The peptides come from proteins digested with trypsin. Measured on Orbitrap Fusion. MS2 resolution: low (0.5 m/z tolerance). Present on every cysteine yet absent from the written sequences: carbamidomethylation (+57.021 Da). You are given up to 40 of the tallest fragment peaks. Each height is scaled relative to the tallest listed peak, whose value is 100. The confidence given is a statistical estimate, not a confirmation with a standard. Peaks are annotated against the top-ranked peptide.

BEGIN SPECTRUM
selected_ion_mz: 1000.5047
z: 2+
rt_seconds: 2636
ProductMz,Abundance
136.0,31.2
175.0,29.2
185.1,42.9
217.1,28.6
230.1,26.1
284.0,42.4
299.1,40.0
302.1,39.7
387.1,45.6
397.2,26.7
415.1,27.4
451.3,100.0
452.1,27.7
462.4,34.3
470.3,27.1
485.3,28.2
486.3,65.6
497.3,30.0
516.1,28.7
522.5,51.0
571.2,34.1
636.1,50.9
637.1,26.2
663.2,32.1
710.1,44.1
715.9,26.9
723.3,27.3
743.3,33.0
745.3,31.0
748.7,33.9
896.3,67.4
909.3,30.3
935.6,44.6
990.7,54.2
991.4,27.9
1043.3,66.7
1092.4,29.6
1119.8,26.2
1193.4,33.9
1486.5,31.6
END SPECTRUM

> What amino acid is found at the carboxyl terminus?
Lysine, i.e. K.

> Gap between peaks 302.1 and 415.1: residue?
The residue matching the gap of 113.0 is leucine or isoleucine (L/I), residue mass 113.1.

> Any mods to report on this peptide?
No modification to report.

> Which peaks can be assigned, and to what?
- y4, 451.3
- y6, 636.1
- y8, 896.3
- y9, 1043.3
- y13, 1486.5
- b3, 302.1
- b4, 415.1
- b3-H2O, 284.0
- b4-H2O, 397.2
- a4, 387.1
- precursor-H2O++, 991.4
- y4 isotope, 452.1
- y6 isotope, 637.1

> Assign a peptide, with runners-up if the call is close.
* ETALVALMQFFINASGCK [0.99]

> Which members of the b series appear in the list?
b3 and b4.

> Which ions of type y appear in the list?
y4, y6, y8, y9 and y13.

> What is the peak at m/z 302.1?
m/z 302.1 is labelled b3, which refers to the first 3 residues (ETA), charge 1+.

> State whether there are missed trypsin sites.
Missed sites: 0.